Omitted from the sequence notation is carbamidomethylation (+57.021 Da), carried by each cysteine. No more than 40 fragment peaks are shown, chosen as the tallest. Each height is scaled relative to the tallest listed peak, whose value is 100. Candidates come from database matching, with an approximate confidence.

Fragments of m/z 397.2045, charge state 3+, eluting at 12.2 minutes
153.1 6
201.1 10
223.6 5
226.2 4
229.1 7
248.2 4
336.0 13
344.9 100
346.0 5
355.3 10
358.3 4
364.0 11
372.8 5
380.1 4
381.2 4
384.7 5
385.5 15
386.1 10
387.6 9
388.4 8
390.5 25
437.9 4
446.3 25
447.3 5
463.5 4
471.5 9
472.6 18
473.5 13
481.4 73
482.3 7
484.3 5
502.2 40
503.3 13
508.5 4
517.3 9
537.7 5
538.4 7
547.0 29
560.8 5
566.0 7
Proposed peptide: PMSADNKTLGR
Assignment confidence: confident
Other possibilities: none
PTMs: none | Formula: C48H84N16O17S | Calculated mass: 1188.5921 Da | Precursor error: -0.4 ppm | Explained intensity: 59% | Bond coverage: 6 of 10 | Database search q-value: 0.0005 | Protein: Chaperone protein DnaK (dnaK, P17820) | Species: Bacillus subtilis | Observed mass: 1188.592 Da | Residues the ladder does not order: A4-D5, N6-K7, T8-G10
Annotated peaks:
201.1 a2
229.1 b2
344.9 y6²⁺
372.8 b7²⁺
437.9 y8²⁺
446.3 y4
447.3 y4 iso1
481.4 y9²⁺
484.3 b5-H2O
502.2 b5
503.3 b5 iso1
508.5 b10²⁺
547.0 y10²⁺

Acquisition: The sample was prepared from Bacillus subtilis subsp. subtilis str. 168. The sample: strain: 168 trp+; material: cells (intracellular proteins); extract: Arg-C digest; method: LTQ Orbitrap Elite, CID. Fragmentation was done with CID. The fragment scans are low resolution (about ±0.5 m/z).